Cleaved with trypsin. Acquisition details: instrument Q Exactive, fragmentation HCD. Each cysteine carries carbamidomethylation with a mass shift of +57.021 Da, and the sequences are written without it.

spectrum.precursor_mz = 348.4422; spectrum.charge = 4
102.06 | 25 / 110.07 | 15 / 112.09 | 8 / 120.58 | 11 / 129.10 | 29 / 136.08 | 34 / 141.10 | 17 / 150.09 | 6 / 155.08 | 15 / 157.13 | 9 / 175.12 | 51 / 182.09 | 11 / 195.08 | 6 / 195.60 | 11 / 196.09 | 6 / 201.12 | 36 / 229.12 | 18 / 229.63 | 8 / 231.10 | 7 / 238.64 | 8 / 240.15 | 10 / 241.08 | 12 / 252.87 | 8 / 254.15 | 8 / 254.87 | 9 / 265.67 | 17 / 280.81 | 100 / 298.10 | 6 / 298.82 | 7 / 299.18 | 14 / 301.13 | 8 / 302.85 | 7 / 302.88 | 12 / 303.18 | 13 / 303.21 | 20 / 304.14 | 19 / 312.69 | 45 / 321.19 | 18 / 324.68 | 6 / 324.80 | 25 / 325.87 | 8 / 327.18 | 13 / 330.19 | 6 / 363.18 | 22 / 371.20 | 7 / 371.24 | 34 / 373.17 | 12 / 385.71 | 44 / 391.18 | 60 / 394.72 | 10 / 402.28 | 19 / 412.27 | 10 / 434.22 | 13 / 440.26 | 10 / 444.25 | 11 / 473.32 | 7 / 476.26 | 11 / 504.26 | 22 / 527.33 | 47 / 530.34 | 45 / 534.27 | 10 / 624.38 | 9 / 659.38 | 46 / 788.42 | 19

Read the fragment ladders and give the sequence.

Given a precursor m/z of 348.4422 and a charge of 4+, the neutral mass equals 1389.740 Da.

Reading from the C-terminal end, the y series starts at water plus a proton (19.018):
y1 175.12: +156.10 = R
y2 303.21: +128.09 = K
y3 402.28: +99.07 = V
y4 473.32: +71.04 = A
y5 530.34: +57.02 = G
y6 659.38: +129.04 = E
y7 788.42: +129.04 = E
Intact peptide (MH+) less the final y ion: 602.33 = an unresolved gap

The b ladder begins at 1.007 (a proton) and is read from the N-terminus:
b2 304.14: +303.13 = a gap that fits M(+15.99) + R (order open)
b3 391.18: +87.04 = S
b4 504.26: +113.08 = L/I

From b 504.26, y 788.42 and the neutral mass: 99.07 = V

Together the steps give (303.13 Da)SLVEEGAVKR, with each open stretch written as its mass. L = Leu or Ile.

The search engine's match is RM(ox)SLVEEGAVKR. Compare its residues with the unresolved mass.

303.13: RM(ox), 303.137 by calculation
Total: 1389.740 Da calculated, 1389.740 Da from the precursor.

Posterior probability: 99%
Explained peaks: y1 at 175.12 | y2 at 303.21 | y3 at 402.28 | y4 at 473.32 | y5 at 530.34 | y5++ at 265.67 | y6 at 659.38 | y6++ at 330.19 | y7 at 788.42 | y7++ at 394.72 | y8++ at 444.25 | b2 at 304.14 | b3 at 391.18 | b3++ at 196.09 | b4 at 504.26 | y6-H2O++ at 321.19 | y7-H2O++ at 385.71 | b2-CH4SO at 240.15 | b3-CH4SO at 327.18 | b3-H2O at 373.17 | b4-CH4SO at 440.26 | a3 at 363.18 | a4 at 476.26 | imm E at 102.06 | imm R-NH3 at 112.09